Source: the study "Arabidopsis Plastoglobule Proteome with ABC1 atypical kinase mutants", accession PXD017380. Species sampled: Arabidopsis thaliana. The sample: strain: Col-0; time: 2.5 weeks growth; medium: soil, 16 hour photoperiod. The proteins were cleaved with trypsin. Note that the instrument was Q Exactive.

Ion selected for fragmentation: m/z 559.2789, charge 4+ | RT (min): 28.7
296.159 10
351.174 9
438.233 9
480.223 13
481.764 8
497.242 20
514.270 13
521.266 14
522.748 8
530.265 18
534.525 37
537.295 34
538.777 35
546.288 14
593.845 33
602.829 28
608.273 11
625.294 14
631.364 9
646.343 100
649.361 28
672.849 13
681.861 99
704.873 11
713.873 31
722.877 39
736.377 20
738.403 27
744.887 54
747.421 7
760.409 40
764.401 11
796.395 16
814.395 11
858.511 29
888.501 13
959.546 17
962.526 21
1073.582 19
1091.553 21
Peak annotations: 631.36: y5; 760.41: y6 +E; 888.50: y7 +K; 959.55: y8 +A; 1073.58: y9 +N; 537.30: y9++; 722.88: y12++ +EEL; 796.40: y13++ +M(ox); 713.87: y12-H2O++; 764.40: y13-CH4SO++; 625.29: b5-H2O
Proposed sequence: EKEQQM(ox)EELNAKEEELLK (confidence 90%)
Mods: oxidation on M6
Elemental formula: C93H156N24O37S
Share of listed intensity explained: 25%
Backbone bonds with an ion: 7 of 17
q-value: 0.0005
Measured neutral mass: 2233.086 Da